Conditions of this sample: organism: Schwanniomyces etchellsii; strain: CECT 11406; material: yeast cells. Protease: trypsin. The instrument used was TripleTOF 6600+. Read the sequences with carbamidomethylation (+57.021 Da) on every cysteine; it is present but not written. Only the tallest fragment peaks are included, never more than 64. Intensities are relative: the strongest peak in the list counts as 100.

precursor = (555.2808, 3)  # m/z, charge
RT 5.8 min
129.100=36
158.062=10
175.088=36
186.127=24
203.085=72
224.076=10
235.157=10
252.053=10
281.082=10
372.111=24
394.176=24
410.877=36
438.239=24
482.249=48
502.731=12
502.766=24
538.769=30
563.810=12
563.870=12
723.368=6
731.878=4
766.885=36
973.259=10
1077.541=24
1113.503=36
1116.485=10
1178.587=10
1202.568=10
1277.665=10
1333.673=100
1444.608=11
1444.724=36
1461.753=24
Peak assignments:
175.088 a2
203.085 b2
438.239 y4
723.368 b8-H2O
766.885 y16²⁺
1077.541 y11
1113.503 b12
1333.673 y14
1444.724 y15-NH3
1461.753 y15
Candidate peptides:
  MAQGAKPGEGGELPGHK - 0.90
Theoretical neutral mass: 1662.8148 Da
Share of listed intensity explained: 50%
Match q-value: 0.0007
Measured neutral mass: 1662.821 Da
Order not shown by the fragments: G4-K6, P7-E12, P14-K17